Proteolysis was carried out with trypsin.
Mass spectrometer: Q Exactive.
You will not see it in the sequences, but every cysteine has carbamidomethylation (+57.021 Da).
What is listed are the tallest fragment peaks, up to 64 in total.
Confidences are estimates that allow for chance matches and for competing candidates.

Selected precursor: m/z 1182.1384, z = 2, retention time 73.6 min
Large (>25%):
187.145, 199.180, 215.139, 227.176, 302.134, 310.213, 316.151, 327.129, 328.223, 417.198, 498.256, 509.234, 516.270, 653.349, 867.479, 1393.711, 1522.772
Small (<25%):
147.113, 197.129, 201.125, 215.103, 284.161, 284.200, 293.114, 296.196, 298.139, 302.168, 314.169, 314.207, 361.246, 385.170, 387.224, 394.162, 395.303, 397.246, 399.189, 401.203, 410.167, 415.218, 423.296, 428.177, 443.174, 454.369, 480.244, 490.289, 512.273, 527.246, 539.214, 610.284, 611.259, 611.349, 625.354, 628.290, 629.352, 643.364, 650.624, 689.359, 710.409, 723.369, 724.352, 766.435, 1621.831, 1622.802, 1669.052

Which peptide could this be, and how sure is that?
ILTLSDVVEPDNTVTLYETIK (confidence 99%)

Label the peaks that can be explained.
y1 (147.113), internal LT-CO (187.145), internal LT-H2O (197.129), a2 (199.180), internal LS (201.125), internal DV (215.103), internal LT (215.139), b2 (227.176), internal TLS-H2O (284.161), internal YE (293.114), internal VTL-H2O (296.196), internal LSD-H2O (298.139), internal SDV (302.134), internal TLS (302.168), b3-H2O (310.213), internal DVV (314.169), internal VTL (314.207), internal LSD (316.151), internal PDN (327.129), b3 (328.223), y3 (361.246), internal YET (394.162), internal SDVV (401.203), internal LSDV (415.218), internal TLSD (417.198), b4-H2O (423.296), internal PDNT (428.177), y4 (490.289), internal PDNTV (527.246), b6-H2O (625.354), internal PDNTVT (628.290), b6 (643.364), y5 (653.349), y6 (766.435), y7 (867.479), y12 (1393.711), y13 (1522.772), y14 (1621.831)

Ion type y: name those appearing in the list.
y1, y3, y4, y5, y6, y7, y12, y13 and y14.

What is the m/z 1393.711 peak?
Peak at m/z 1393.711, assigned y12: the last 12 residues (PDNTVTLYETIK), charge 1+.